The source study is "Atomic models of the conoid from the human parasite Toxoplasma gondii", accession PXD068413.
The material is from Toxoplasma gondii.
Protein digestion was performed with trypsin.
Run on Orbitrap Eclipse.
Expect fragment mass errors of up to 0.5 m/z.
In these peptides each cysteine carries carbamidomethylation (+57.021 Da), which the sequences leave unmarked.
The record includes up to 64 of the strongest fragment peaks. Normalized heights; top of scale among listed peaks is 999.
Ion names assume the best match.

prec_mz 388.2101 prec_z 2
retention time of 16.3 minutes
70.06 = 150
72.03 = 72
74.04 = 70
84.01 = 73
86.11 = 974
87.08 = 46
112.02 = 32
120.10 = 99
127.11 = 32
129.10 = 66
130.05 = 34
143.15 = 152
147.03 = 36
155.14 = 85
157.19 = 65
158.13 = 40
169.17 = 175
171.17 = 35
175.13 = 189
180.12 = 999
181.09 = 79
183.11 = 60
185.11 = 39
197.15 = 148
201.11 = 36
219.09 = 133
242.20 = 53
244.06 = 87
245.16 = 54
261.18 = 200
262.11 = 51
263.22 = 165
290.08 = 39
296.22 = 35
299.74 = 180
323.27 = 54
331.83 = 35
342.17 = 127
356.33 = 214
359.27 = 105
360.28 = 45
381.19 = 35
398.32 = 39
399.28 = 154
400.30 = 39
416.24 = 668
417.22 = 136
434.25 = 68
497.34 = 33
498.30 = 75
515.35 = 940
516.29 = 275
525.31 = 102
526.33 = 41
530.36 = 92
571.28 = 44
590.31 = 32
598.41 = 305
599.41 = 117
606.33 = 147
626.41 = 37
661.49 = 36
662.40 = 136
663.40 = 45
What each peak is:
  175.13 y1
  359.27 y3
  416.24 y4
  515.35 y5
  662.40 y6
  261.18 b2
  360.28 b3
  157.19 y1-H2O
  398.32 y4-H2O
  497.34 y5-H2O
  498.30 y5-NH3
  342.17 y3-NH3 or b3-H2O
  399.28 b4-H2O or y4-NH3
  70.06 P immonium
  72.03 V immonium
  516.29 y5 isotope
  663.40 y6 isotope
Top candidate: LM[Oxidation]VGPSR [firm]
Modifications: oxidation on M2
Formula: C32H58N10O10S
Calculated monoisotopic mass: 774.4058 Da
Explained intensity: 37%
Bonds covered: 5 of 6
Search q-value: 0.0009
Protein: NADPH--hemoprotein reductase (TGME49_219630, S8G8K4)
Neutral mass: 774.406 Da
Residues whose order the peaks leave open: P5-S6